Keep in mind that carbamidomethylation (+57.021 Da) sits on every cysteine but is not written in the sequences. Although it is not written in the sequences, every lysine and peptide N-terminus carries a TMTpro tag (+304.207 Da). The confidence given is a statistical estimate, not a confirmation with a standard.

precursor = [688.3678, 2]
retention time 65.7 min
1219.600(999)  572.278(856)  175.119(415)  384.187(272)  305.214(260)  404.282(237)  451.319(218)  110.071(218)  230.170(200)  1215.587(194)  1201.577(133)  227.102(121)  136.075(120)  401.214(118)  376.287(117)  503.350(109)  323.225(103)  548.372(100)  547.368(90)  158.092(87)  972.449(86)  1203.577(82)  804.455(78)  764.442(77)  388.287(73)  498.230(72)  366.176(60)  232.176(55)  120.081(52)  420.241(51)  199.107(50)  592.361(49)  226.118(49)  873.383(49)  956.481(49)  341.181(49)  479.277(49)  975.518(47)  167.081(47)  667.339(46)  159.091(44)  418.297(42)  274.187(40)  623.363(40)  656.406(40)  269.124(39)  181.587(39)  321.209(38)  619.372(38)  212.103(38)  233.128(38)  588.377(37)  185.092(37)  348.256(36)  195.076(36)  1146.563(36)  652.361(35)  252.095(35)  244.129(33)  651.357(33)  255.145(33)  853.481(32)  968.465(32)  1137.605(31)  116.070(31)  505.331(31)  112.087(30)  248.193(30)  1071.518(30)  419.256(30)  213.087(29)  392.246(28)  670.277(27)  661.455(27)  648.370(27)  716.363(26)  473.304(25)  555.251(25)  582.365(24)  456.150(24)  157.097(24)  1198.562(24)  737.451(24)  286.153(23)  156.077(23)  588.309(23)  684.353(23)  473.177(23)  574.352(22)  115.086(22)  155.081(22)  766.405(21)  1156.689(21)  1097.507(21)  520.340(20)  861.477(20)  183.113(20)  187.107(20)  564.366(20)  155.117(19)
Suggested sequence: VVWDGNPER [very strong]
PTMs: only the fixed ones; Chemical formula: C55[13C]7H95N15[15N]2O18; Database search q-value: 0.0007; From protein: Myelin protein zero-like protein 2 (Mpzl2, O70255); Organism: Mus musculus; Neutral mass: 1374.721 Da; Residues whose order the peaks leave open: W3-D4, P7-E8
Ion assignments:
ion	m/z
y1	175.119
y3	401.214
y5	572.278
y7	873.383
y8	972.449
b1	404.282
b2	503.350
b4	804.455
b5	861.477
b6	975.518
y1-NH3	158.092
y2-H2O	286.153
y3-NH3	384.187
y4-NH3	498.230
y5-NH3	555.251
y6-NH3	670.277
a1	376.287
internal GNP	269.124
internal WDGN	473.177
Imm-R-NH3	112.087
Imm-W	159.091
whole tag	305.214

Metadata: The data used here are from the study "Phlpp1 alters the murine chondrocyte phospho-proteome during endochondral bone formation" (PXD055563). Source organism: Mus musculus. Sample conditions: material: chondrocytes; extract: total protein (unenriched); fraction: 01. Peptides were generated by digestion with trypsin. The experiment used Orbitrap Fusion Lumos as its mass spectrometer.